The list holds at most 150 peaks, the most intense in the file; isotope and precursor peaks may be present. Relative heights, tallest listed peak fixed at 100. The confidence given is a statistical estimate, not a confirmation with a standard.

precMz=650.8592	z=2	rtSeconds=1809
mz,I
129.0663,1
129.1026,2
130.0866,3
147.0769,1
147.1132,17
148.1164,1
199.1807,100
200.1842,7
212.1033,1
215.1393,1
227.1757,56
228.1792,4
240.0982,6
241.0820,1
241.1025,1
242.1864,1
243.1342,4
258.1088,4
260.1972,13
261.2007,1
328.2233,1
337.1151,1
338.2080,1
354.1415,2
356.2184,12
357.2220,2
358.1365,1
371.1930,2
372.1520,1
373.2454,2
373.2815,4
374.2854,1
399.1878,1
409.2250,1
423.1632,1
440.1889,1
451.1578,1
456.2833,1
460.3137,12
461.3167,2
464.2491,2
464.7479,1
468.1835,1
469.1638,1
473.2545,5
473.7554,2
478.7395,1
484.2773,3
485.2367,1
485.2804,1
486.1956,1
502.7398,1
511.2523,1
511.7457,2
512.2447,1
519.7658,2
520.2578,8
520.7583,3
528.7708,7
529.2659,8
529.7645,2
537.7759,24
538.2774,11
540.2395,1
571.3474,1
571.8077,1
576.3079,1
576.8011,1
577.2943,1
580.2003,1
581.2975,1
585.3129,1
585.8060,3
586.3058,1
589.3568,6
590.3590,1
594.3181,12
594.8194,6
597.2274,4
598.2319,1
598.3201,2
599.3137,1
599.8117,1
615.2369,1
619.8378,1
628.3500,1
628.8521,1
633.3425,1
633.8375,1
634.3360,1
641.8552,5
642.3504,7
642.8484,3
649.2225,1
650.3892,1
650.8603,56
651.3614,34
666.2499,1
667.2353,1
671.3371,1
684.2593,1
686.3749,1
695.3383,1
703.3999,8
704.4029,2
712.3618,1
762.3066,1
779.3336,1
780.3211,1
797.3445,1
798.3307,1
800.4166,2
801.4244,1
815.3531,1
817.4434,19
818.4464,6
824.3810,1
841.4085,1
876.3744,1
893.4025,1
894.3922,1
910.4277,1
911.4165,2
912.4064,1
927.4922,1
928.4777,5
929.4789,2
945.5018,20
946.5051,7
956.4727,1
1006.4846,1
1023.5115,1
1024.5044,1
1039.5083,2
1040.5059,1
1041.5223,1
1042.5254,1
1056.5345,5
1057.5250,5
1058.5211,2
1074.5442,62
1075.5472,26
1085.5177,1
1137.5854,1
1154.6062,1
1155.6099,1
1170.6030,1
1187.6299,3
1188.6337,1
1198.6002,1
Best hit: LIEQNNESLLK
How sure: confident
Elemental formula: C56H97N15O20 | Monoisotopic mass: 1299.7034 Da | Error: +0.3 ppm | Backbone bonds with an ion: 10 of 10 | Residues the ladder does not order: none
Fragment ions: 147.11 y1, 260.20 y2, 373.28 y3, 460.31 y4, 589.36 y5, 703.40 y6, 817.44 y7, 409.23 y7(2+), 945.50 y8, 473.25 y8(2+), 1074.54 y9, 537.78 y9(2+), 1187.63 y10, 594.32 y10(2+), 227.18 b2, 356.22 b3, 484.28 b4, 598.32 b5, 712.36 b6, 841.41 b7, 1041.52 b9, 1154.61 b10, 129.10 y1-18, 130.09 y1-17, 242.19 y2-18, 571.35 y5-18, 686.37 y6-17, 800.42 y7-17, 927.49 y8-18, 928.48 y8-17, 464.25 y8-18(2+), 1056.53 y9-18, 1057.53 y9-17, 528.77 y9-18(2+), 529.27 y9-17(2+), 1170.60 y10-17, 585.31 y10-18(2+), 585.81 y10-17(2+), 338.21 b3-18, 581.30 b5-17, 695.34 b6-17, 824.38 b7-17, 910.43 b8-18, 911.42 b8-17, 1023.51 b9-18, 1024.50 b9-17, 1137.59 b10-17, 199.18 a2, 328.22 a3, 456.28 a4, 641.86 precursor-18(2+), 642.35 precursor-17(2+), 650.86 precursor(2+), 215.14 internal IE-28, 240.10 internal EQ-18, 243.13 internal IE, 258.11 internal EQ, 354.14 internal EQN-18, 358.14 internal NNE, 371.19 internal IEQ, 372.15 internal EQN, 485.24 internal IEQN, 486.20 internal EQNN, 148.12 y1 iso1, 200.18 a2 iso1, 228.18 b2 iso1, 241.10 internal EQ-18 iso1, 261.20 y2 iso1, 357.22 b3 iso1, 374.29 y3 iso1, 461.32 y4 iso1, 464.75 y8-18(2+) iso1, 473.76 y8(2+) iso1, 485.28 b4 iso1, 529.76 y9-17(2+) iso1, 538.28 y9(2+) iso1, 586.31 y10-17(2+) iso1, 590.36 y5 iso1, 594.82 y10(2+) iso1, 642.85 precursor-17(2+) iso1, 651.36 precursor(2+) iso1, 704.40 y6 iso1, 801.42 y7-17 iso1, 818.45 y7 iso1, 929.48 y8-17 iso1, 946.51 y8 iso1, 1042.53 b9 iso1, 1058.52 y9-17 iso1, 1075.55 y9 iso1, 1155.61 b10 iso1, 1188.63 y10 iso1

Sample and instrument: The sample: run type: standard. Ions fragmented via HCD. Source: synthetic peptides.